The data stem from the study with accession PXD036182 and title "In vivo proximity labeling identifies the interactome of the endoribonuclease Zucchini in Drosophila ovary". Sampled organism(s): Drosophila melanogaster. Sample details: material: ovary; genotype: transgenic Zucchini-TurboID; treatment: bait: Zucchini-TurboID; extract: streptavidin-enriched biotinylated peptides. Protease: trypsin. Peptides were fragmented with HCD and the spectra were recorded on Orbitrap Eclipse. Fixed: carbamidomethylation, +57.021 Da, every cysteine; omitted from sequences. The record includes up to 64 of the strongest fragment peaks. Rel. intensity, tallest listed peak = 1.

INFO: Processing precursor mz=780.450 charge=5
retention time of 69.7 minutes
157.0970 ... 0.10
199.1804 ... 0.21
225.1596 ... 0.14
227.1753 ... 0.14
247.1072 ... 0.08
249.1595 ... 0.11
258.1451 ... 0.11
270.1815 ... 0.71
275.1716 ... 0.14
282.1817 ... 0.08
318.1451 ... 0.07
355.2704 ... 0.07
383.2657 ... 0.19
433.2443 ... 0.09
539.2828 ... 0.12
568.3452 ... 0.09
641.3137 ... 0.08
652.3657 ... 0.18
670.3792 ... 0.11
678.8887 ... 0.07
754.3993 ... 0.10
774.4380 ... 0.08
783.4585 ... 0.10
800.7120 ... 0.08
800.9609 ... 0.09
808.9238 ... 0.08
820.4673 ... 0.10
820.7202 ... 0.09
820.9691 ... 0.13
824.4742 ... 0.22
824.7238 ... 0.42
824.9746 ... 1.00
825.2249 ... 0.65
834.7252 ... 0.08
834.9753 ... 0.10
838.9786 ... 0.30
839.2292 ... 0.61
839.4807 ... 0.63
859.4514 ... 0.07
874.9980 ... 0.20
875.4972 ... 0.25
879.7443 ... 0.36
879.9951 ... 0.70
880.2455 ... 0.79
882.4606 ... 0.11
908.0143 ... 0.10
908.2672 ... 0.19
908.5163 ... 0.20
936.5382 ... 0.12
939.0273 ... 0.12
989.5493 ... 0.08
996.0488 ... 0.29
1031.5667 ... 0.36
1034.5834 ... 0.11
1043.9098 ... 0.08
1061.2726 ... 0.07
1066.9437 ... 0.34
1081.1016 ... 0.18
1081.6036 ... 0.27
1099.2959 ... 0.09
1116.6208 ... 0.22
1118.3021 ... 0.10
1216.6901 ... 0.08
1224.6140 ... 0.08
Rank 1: GVILYGPPGTGKTLLAKAVANQTSATFLRVVGSELIQK - 90%
Molecular formula: C177H297N47O51
Matched intensity: 32%
Cleavages seen: 16 of 37
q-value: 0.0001
Source protein: 26S proteasome regulatory subunit 4 (Rpt2, P48601)
Location: 220-257
Assigned peaks: 157.0970 -> b2, 258.1451 -> y2-NH3, 270.1815 -> b3, 275.1716 -> y2, 318.1451 -> internal YGP, 355.2704 -> a4, 383.2657 -> b4, 433.2443 -> internal ATFL, 774.4380 -> y7, 824.4742 -> y15 2+, 874.9980 -> y16 2+, 875.4972 -> y16 2+ isotope, 939.0273 -> y17 2+, 996.0488 -> y18 2+, 1031.5667 -> y19 2+, 1061.2726 -> b32 3+, 1066.9437 -> y31 3+, 1081.1016 -> y20 2+, 1081.6036 -> y20 2+ isotope, 1099.2959 -> y32 3+, 1116.6208 -> y21 2+, 1118.3021 -> y33 3+